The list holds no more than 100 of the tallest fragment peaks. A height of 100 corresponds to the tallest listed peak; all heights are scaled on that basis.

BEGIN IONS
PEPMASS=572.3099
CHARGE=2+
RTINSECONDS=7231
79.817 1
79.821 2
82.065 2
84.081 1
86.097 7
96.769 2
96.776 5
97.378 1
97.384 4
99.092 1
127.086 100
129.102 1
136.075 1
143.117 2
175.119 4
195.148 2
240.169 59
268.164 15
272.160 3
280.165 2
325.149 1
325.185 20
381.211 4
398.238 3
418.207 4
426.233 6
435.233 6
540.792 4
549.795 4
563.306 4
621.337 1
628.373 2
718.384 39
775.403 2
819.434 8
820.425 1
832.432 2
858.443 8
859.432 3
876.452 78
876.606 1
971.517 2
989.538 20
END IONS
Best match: [Carbamidomethyl]-PIGTPSVPYR - likely, 80%
Observed mass: 1142.605 Da
Annotated peaks:
86.097  immonium L/I
127.086  a1
136.075  immonium Y
175.119  y1
240.169  a2
268.164  b2
272.160  int IGT
325.185  b3
381.211  int PSVP
398.238  a4
418.207  y3-NH3
426.233  b4
435.233  y3
563.306  precursor-H2O++
621.337  y5
718.384  y6
819.434  y7
858.443  y8-H2O
859.432  y8-NH3
876.452  y8
971.517  y9-H2O
989.538  y9

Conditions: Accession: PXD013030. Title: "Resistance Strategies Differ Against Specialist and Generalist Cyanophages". Sample details: organism: Synechococcus; treatment: cyanophage infection. Digestion protease: trypsin. Spectra from Q Exactive, fragmentation method HCD.